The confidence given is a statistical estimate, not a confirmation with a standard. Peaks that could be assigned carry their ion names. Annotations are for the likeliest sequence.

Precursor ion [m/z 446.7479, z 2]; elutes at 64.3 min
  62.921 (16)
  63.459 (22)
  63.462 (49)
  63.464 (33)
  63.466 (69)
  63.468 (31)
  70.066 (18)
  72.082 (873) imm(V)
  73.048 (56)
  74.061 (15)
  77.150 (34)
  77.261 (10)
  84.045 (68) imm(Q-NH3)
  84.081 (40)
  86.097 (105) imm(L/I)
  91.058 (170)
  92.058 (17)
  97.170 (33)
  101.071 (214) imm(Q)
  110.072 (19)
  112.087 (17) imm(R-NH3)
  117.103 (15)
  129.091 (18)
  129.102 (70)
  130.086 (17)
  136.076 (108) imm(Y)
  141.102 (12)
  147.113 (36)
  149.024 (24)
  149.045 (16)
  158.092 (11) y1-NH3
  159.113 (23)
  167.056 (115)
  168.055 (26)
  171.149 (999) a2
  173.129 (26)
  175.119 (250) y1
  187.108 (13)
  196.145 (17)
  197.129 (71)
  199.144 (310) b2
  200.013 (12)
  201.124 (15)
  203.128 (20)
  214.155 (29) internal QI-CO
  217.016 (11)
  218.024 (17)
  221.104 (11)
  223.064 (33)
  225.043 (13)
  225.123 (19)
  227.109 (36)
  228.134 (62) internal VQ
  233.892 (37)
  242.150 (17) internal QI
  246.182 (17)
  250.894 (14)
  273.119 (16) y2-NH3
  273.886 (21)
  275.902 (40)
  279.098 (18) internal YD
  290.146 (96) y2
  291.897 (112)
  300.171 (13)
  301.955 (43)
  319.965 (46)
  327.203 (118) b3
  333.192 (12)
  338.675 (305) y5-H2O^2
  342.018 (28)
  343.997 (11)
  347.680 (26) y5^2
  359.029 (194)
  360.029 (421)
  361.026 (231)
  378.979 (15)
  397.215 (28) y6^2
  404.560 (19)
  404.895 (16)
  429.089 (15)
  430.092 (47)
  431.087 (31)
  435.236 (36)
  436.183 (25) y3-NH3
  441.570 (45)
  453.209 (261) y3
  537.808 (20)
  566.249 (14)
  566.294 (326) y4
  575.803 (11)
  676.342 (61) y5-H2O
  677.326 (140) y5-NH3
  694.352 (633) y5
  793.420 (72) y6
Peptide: VVQIYDR
Posterior probability: 0.99
Runners-up: none
Modified residues: none
Chemical formula: C40H65N11O12
Calculated monoisotopic mass: 891.4814 Da
Precursor mass error: -0.2 ppm
Order not fixed by the main ion series: none

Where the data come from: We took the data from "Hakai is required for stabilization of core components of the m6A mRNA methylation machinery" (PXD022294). The sample was taken from Drosophila melanogaster. Recorded for this sample: strain: S2R+; material: cells; genotype: control knockdown (lacZ dsRNA). Protein digestion was performed with trypsin. The fragmentation method was HCD, and the measurements were made on Q Exactive Plus.